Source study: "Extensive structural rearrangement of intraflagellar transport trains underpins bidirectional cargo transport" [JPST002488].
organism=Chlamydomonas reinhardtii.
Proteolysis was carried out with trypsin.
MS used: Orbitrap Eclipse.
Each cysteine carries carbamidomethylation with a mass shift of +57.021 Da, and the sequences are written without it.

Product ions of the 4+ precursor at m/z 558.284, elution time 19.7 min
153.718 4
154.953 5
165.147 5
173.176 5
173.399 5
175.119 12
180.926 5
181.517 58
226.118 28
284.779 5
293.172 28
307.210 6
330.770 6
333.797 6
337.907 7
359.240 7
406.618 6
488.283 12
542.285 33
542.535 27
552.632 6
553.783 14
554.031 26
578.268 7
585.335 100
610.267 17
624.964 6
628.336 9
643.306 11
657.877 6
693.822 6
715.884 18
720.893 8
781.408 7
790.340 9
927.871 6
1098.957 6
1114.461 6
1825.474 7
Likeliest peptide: EREVEM[Oxidation]GKEDLANKPEAIR
Confidence: 90%
Lower-ranked matches: nothing close
Mods: oxidation on M6; Molecular formula: C92H156N28O34S; Calculated mass: 2229.1059 Da; Bond coverage: 8 of 18; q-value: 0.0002; Measured neutral mass: 2229.107 Da; Order not shown by the fragments: E1-E5, G7-K8, E9-D10, L11-K14, A17-I18
Peak identities: 585.34 is y(5); 542.29 is p-64^4; 293.17 is y(5)^2; 542.54 is p-64^4 M+1; 554.03 is p-17^4; 610.27 is b(10)^2; 553.78 is p-18^4; 175.12 is y(1); 488.28 is y(4); 643.31 is b(5); 628.34 is y(11)^2; 790.34 is b(6); 720.89 is y(13)^2; 359.24 is y(3)